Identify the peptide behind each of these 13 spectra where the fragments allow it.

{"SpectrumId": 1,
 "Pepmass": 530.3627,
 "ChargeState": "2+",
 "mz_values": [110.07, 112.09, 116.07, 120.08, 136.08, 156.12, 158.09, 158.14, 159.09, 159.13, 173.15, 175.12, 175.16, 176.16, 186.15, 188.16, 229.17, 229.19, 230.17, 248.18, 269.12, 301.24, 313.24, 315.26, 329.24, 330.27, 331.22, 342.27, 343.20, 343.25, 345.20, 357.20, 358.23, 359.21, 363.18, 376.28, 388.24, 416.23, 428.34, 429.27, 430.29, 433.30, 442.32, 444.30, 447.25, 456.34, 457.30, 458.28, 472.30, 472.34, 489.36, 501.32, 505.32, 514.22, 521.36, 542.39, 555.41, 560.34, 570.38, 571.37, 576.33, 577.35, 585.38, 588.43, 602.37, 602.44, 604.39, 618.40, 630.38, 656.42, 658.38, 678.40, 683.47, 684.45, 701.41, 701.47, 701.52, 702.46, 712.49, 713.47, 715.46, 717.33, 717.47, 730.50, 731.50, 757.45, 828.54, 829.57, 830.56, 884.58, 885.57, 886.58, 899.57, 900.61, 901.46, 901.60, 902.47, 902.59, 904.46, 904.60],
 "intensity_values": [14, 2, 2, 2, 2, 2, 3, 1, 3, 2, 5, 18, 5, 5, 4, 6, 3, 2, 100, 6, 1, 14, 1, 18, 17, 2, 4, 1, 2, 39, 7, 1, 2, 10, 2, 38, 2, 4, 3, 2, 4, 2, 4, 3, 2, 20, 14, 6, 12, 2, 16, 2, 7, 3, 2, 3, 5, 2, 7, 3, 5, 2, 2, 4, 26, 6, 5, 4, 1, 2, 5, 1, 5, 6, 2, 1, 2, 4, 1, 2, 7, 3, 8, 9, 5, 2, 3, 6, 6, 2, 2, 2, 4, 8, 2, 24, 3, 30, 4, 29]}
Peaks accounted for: none made
Best hit: unassigned
Observed mass: 1058.711 Da

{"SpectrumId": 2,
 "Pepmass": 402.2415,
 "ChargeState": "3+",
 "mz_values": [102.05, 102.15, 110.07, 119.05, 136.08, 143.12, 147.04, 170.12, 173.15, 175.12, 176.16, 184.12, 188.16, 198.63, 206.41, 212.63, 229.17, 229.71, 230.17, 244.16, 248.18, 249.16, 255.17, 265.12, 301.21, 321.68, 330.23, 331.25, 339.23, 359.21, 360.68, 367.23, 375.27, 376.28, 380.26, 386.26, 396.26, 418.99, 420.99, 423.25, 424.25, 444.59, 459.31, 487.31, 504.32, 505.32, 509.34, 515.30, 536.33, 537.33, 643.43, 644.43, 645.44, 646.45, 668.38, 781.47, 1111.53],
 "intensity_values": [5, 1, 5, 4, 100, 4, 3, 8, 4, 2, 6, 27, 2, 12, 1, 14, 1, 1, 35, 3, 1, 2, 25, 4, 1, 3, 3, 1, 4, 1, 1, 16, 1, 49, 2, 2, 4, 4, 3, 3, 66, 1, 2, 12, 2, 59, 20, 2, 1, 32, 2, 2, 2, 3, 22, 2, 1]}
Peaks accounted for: none made
Best hit: not identified
Observed mass: 1203.703 Da

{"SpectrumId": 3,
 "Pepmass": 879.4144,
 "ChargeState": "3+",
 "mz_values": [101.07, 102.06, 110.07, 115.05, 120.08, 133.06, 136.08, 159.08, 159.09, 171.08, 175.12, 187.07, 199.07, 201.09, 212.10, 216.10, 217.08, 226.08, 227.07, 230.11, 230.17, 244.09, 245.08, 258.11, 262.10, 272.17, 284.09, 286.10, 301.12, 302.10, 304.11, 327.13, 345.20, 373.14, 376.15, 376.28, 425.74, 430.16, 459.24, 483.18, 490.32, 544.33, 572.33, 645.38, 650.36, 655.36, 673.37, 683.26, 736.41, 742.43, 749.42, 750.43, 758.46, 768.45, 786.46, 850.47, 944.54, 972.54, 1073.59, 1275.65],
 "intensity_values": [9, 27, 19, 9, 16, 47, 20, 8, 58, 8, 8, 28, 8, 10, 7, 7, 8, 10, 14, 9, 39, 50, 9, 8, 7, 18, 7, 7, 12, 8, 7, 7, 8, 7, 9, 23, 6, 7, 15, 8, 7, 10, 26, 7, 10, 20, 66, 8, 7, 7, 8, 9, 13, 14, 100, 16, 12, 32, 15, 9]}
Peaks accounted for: none made
Best hit: unidentified
Observed mass: 2635.221 Da

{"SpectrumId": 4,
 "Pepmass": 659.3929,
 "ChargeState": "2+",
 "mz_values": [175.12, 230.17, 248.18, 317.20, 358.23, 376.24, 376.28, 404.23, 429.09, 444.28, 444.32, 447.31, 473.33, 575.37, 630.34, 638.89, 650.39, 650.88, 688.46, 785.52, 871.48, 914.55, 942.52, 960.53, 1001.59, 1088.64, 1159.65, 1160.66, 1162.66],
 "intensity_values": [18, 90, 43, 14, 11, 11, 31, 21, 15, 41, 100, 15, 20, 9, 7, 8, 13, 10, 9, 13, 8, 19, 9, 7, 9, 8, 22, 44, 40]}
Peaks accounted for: none made
Best hit: not identified
Observed mass: 1316.771 Da

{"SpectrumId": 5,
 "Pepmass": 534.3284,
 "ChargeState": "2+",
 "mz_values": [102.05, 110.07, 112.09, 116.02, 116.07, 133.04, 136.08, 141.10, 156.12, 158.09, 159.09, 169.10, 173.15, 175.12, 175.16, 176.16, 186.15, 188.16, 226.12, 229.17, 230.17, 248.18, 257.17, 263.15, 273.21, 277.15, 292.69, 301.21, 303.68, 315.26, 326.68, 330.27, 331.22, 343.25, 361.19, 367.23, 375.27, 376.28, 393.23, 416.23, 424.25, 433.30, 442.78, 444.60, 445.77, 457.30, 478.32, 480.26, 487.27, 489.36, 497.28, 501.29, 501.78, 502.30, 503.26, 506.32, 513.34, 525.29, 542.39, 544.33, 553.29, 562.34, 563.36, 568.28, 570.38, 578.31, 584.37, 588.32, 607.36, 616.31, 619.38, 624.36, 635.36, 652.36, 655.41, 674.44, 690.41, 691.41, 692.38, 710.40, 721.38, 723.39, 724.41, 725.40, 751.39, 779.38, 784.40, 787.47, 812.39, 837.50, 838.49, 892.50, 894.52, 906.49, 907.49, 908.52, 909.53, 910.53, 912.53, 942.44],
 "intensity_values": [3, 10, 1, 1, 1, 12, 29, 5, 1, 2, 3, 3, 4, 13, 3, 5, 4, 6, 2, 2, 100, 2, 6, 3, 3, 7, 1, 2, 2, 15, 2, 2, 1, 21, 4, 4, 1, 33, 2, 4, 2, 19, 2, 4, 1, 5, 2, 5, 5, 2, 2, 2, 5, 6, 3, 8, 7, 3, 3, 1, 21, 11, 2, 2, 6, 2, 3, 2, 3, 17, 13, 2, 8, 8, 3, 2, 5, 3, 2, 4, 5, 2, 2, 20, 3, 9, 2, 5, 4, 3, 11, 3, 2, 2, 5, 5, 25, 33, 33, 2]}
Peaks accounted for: none made
Best hit: unassigned
Observed mass: 1066.642 Da

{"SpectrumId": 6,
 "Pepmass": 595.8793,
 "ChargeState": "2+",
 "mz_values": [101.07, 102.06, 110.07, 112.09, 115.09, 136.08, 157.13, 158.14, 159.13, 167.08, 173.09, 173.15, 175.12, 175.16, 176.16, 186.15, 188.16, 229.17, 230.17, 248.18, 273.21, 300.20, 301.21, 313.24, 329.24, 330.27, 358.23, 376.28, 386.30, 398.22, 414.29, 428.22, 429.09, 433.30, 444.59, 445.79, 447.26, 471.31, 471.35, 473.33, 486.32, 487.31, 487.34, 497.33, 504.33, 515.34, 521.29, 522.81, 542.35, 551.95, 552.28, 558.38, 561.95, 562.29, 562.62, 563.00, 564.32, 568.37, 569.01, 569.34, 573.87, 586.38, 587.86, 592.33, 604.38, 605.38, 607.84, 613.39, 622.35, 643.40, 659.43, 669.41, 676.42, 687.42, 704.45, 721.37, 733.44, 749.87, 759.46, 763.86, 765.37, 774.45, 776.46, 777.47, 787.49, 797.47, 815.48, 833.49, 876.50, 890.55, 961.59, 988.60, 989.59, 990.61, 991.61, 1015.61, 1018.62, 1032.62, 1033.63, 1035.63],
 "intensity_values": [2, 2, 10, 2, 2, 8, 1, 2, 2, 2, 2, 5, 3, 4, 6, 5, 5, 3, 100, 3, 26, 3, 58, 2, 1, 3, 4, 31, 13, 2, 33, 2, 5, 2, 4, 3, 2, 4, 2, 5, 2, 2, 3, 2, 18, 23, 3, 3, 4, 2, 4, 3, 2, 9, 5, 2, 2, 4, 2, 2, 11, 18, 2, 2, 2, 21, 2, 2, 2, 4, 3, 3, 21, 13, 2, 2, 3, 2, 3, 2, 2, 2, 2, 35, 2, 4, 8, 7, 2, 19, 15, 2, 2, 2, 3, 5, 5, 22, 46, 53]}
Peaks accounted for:
101.07 imm. Q
230.17 tag ion
273.21 a1+
301.21 b1+
376.28 y1+
386.30 a2+
414.29 b2+
542.35 b3+
643.40 b4+
759.46 y5-H2O+
777.47 y5+
787.49 a6+
797.47 b6-H2O+
815.48 b6+
890.55 y6+
Best hit: [TMT6plex]-ALQTATK[TMT6plex]
Reliability: 30%
Observed mass: 1189.744 Da

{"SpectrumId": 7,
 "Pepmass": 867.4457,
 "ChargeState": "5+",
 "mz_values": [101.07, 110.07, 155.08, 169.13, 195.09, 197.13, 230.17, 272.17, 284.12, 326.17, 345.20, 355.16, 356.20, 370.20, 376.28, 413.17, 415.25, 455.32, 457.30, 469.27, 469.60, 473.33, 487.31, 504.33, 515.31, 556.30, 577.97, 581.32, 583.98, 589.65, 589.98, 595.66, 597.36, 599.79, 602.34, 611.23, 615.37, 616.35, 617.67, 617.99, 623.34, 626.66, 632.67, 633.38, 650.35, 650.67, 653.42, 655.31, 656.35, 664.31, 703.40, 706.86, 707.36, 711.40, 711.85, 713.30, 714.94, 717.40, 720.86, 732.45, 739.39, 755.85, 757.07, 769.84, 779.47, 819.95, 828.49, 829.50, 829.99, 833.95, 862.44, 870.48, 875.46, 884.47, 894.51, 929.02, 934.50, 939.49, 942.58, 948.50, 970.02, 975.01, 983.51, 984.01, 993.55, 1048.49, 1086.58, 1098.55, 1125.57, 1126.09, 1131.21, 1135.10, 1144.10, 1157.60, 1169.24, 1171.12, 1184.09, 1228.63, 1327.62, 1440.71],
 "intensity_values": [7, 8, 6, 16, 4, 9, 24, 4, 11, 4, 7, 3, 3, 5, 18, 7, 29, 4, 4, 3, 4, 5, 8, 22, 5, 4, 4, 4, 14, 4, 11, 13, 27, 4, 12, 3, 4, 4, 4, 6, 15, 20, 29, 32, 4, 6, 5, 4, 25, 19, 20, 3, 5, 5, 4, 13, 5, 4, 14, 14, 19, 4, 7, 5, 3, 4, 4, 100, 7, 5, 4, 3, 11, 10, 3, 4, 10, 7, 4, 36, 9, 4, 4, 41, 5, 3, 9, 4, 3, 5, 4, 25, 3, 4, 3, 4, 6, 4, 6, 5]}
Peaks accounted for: none made
Best hit: unknown
Observed mass: 4332.192 Da

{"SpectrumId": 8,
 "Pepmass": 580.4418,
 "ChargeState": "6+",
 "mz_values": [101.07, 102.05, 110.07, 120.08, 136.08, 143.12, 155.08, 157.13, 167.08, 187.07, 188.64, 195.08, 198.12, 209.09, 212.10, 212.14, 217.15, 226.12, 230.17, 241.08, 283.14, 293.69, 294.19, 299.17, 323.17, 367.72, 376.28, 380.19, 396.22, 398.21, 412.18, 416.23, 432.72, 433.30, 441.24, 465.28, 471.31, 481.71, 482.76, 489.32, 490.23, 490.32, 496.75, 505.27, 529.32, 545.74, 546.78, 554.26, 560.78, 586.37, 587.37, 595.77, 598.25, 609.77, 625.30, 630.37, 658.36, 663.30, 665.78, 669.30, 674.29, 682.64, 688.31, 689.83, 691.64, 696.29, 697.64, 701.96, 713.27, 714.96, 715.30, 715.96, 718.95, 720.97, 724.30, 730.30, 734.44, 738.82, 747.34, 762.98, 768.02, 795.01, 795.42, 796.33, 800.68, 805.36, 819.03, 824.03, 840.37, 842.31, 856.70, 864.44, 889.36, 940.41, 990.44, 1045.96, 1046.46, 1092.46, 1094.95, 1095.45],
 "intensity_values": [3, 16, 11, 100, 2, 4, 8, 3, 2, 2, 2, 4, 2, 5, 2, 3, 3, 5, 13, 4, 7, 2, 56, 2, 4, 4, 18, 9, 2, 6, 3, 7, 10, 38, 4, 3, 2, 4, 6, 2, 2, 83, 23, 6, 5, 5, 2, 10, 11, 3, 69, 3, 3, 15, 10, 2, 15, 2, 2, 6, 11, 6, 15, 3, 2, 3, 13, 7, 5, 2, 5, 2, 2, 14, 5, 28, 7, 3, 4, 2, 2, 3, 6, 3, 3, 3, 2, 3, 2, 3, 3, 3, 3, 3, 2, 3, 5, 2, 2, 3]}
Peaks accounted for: none made
Best hit: no peptide assigned
Observed mass: 3476.607 Da

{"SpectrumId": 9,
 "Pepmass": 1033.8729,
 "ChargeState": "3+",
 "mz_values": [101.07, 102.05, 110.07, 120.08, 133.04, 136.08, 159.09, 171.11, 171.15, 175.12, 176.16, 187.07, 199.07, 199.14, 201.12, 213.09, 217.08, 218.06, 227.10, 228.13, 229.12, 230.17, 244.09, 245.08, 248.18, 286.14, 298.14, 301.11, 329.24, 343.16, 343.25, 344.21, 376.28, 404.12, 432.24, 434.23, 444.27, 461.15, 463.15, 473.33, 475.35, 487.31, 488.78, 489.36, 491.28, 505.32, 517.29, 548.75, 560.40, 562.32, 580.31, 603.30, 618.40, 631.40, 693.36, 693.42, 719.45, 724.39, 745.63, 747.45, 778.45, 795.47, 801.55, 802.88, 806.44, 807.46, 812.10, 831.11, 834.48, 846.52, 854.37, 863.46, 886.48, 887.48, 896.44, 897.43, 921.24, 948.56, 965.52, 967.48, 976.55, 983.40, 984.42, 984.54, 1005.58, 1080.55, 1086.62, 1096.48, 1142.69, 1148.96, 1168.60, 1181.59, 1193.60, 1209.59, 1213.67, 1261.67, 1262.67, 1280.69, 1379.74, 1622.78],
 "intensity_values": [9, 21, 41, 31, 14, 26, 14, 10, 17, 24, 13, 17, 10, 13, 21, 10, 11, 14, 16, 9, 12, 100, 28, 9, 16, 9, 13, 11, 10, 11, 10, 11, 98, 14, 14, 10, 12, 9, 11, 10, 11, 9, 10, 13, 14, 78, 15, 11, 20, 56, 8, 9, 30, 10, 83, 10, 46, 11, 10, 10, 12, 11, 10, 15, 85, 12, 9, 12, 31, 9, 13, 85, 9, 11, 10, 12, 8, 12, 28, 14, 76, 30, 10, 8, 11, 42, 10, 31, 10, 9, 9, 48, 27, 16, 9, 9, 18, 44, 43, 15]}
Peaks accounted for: none made
Best hit: unidentified
Observed mass: 3098.597 Da

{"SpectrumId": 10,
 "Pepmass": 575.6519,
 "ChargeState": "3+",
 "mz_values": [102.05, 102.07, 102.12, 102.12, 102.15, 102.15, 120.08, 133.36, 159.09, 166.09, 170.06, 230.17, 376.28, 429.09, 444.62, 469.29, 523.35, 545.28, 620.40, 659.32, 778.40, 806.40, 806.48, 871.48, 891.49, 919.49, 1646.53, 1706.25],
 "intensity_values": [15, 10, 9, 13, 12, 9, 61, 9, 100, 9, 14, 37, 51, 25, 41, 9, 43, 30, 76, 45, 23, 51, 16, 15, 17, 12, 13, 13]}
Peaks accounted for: none made
Best hit: no reliable match
Observed mass: 1723.934 Da

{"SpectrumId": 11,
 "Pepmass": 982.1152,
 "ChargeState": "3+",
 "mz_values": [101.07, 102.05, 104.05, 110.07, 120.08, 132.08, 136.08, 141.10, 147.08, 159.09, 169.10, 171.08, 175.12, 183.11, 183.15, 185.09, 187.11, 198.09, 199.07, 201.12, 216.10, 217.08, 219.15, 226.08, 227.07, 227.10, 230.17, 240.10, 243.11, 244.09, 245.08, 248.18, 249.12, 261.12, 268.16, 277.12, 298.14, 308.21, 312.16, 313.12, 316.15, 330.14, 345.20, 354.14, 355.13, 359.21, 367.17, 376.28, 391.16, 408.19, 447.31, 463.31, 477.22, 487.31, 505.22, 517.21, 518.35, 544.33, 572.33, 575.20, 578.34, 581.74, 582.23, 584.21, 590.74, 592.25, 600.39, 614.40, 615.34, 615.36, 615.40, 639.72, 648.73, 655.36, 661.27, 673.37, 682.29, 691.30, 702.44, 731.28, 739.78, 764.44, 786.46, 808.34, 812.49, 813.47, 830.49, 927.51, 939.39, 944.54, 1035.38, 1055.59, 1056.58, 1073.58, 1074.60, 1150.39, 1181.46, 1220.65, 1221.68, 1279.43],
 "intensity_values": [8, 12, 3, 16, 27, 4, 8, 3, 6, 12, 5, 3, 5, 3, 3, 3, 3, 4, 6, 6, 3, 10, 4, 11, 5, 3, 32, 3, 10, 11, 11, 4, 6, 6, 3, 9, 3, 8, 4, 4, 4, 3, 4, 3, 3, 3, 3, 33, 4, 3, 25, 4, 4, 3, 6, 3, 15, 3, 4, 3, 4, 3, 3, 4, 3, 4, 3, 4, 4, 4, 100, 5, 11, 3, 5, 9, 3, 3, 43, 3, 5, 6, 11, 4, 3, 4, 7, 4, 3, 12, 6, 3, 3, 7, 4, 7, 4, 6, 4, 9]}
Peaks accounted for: none made
Best hit: no reliable match
Observed mass: 2943.324 Da

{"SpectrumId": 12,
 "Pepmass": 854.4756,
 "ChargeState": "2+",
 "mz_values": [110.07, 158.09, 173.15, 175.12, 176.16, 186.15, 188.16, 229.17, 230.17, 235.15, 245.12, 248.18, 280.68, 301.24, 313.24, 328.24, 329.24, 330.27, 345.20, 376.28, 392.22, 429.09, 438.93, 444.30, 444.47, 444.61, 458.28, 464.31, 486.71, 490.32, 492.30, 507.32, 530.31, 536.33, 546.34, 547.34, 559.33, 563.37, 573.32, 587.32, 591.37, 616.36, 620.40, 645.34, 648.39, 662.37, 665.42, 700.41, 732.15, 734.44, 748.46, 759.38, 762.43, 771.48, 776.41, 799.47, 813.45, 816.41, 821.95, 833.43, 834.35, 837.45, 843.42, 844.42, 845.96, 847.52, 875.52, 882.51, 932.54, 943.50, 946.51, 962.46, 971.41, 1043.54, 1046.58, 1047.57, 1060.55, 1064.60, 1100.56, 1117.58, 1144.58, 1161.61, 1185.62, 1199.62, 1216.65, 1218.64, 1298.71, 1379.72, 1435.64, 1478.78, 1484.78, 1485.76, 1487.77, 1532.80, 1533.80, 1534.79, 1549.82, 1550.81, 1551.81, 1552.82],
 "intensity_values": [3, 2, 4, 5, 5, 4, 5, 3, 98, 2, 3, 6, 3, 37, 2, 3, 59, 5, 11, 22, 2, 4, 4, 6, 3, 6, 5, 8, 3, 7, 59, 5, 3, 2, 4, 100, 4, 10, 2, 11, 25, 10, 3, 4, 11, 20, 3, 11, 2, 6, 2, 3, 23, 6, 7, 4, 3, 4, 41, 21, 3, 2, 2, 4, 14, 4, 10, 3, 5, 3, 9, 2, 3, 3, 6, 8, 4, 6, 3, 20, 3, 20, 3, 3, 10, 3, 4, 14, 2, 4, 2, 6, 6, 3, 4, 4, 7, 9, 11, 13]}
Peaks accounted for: none made
Best hit: no confident match
Observed mass: 1706.937 Da

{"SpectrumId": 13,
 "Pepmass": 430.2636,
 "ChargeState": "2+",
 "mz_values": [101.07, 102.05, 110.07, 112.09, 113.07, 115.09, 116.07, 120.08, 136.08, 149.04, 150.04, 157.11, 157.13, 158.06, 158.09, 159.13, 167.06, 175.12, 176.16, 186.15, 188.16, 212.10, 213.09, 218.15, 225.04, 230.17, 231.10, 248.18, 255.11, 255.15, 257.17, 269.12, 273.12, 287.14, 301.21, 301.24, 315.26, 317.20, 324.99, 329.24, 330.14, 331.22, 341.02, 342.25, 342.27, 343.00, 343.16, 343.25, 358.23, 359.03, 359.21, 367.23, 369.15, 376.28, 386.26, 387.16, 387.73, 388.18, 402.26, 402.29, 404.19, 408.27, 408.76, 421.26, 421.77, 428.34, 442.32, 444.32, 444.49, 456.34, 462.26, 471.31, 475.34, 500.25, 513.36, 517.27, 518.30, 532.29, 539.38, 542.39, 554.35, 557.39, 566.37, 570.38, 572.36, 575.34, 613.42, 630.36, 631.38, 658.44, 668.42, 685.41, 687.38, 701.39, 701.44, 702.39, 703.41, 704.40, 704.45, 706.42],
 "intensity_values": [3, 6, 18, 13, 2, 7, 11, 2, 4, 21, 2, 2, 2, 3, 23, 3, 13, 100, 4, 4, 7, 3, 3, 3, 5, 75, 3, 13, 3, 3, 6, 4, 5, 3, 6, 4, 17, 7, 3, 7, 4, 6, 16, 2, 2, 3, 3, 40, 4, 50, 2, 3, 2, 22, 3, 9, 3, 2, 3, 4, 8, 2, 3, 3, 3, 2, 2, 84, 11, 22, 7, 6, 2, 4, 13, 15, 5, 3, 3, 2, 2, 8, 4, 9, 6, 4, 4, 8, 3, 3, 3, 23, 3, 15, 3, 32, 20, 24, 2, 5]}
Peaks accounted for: none made
Best hit: no reliable match
Observed mass: 858.513 Da

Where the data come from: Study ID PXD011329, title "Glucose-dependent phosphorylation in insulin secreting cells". The sample material stems from Rattus norvegicus. Peptides were generated by digestion with trypsin. Instrument of acquisition: LTQ Orbitrap Elite.